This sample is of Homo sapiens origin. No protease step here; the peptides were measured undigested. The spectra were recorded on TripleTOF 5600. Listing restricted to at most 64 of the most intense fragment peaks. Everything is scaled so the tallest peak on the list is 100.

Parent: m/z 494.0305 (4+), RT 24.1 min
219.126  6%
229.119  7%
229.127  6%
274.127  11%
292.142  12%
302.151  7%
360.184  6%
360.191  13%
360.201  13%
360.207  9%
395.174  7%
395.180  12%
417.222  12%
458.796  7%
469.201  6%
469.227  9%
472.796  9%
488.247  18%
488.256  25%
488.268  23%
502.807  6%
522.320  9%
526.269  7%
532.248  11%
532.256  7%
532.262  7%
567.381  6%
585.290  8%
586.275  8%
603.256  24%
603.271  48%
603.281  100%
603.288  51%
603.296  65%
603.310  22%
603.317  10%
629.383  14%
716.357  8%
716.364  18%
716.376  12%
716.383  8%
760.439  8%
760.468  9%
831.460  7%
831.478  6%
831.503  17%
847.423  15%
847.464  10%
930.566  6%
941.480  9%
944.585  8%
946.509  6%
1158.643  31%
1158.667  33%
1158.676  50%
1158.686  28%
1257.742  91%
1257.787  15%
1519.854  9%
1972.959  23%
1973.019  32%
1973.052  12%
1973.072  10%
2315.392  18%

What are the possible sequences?
GPHAGKLVAIVDVIDQNRA
Posterior probability: 0.99

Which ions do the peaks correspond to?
{"y3": 360.201, "y4": 488.256, "y5": 603.281, "y5^2": 302.151, "y6": 716.364, "b3": 292.142, "b8": 760.439, "b9": 831.478, "b10": 944.585, "b10^2": 472.796, "b11^2": 522.320, "b12": 1158.667, "b13": 1257.742, "b13^2": 629.383, "y2-NH3": 229.127, "y5-H2O": 585.290, "y5-NH3": 586.275, "b3-H2O": 274.127}

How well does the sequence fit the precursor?
The calculated m/z comes out at 494.0286, for an error of +3.8 ppm.